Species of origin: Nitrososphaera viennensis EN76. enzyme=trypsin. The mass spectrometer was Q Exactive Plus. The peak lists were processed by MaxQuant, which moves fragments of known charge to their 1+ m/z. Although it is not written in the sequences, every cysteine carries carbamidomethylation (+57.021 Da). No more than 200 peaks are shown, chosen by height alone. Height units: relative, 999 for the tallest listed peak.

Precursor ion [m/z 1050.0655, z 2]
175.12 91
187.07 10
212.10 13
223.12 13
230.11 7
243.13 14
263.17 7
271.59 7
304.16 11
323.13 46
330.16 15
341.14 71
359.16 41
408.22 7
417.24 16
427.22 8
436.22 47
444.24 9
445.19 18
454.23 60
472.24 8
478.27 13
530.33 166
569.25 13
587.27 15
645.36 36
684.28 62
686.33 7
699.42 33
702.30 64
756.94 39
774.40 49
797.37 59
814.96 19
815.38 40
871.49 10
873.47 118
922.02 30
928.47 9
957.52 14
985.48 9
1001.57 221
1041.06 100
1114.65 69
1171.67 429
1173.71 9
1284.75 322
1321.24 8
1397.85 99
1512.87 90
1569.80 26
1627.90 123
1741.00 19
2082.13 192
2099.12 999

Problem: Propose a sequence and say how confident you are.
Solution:
1) EGATLDDILGLKVEDLLER, 0.99

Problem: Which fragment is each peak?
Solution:
175.12 → y1
304.16 → y2
417.24 → y3
530.33 → y4
645.36 → y5
774.40 → y6
873.47 → y7
1001.57 → y8
1114.65 → y9
1171.67 → y10
1284.75 → y11
1397.85 → y12
699.42 → y12++
1512.87 → y13
756.94 → y13++
1627.90 → y14
187.07 → b2
359.16 → b4
472.24 → b5
587.27 → b6
702.30 → b7
815.38 → b8
928.47 → b9
985.48 → b10
1569.80 → b15
341.14 → b4-H2O
454.23 → b5-H2O
569.25 → b6-H2O
684.28 → b7-H2O
797.37 → b8-H2O
230.11 → a3
444.24 → a5
1041.06 → parent-H2O++
2099.12 → parent
243.13 → int(LE)
330.16 → int(TLD)
445.19 → int(TLDD)

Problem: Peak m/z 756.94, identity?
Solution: The peak at m/z 756.94 is assigned to y13++, which represents the last 13 residues (DILGLKVEDLLER), charge 2+.

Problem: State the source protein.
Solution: Small ribosomal subunit protein uS4 (rps4p, A0A060HHK3), residues 85 to 103.

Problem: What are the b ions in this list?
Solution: b2, b4, b5, b6, b7, b8, b9, b10 and b15.

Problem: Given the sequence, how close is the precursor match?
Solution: Error +0.3 ppm vs. calculated m/z 1050.0652.